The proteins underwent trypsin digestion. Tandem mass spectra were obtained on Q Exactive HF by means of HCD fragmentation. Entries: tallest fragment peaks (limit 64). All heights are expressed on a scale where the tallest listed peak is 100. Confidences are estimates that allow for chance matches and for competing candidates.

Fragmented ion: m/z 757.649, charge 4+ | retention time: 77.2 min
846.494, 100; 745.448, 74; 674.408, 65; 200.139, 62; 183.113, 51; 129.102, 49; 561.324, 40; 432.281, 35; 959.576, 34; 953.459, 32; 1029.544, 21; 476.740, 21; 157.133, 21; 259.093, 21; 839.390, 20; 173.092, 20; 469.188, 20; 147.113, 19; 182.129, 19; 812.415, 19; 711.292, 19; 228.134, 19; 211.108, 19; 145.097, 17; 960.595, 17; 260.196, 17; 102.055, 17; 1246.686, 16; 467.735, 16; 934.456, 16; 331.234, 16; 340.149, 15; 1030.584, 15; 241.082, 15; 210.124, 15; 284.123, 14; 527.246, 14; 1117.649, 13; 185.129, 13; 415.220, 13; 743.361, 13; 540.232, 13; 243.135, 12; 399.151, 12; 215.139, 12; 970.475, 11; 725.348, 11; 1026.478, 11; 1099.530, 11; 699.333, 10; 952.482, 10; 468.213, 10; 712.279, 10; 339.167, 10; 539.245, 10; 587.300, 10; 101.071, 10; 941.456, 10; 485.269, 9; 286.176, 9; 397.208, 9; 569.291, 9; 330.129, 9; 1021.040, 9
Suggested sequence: QVEEAGDKLPADDKTAIESALTALETALK
Est. probability: 0.90
Competing matches: none close
PTMs: none
Elemental formula: C130H219N33O49
Monoisotopic mass: 3026.5659 Da
Backbone bonds with an ion: 13 of 28
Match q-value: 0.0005
Measured neutral mass: 3026.567 Da
Residues the ladder does not order: Q1-V2, E3-L9, P10-I17, S19-A20
Fragment assignments: a1 = 101.071, E immonium = 102.055, y1-H2O = 129.102, int TA-CO = 145.097, y1 = 147.113, int AI-CO = 157.133, int TA = 173.092, int AI = 185.129, a2 = 200.139, b2-H2O = 210.124, b2-NH3 = 211.108, int LT = 215.139, b2 = 228.134, int EE-H2O = 241.082, int IE = 243.135, int EE = 259.093, y2 = 260.196, int PAD = 284.123, int TAI = 286.176, int EEA = 330.129, y3 = 331.234, b3-H2O = 339.167, b3-NH3 = 340.149, int LPAD = 397.208, int PADD = 399.151, int TAIE = 415.220, y4 = 432.281, b4-H2O = 468.213, b4-NH3 = 469.188, b9-H2O 2+ = 476.740, int PADDK = 527.246, b5-H2O = 539.245, b5-NH3 = 540.232, y5 = 561.324, y6 = 674.408, b7-H2O = 711.292, b7-NH3 = 712.279, y7 = 745.448, b8-H2O = 839.390, y8 = 846.494, b9-H2O = 952.482, b9-NH3 = 953.459, y9 = 959.576, b9 = 970.475, y20-NH3 2+ = 1021.040, y20 2+ = 1029.544, y11 = 1117.649, y12 = 1246.686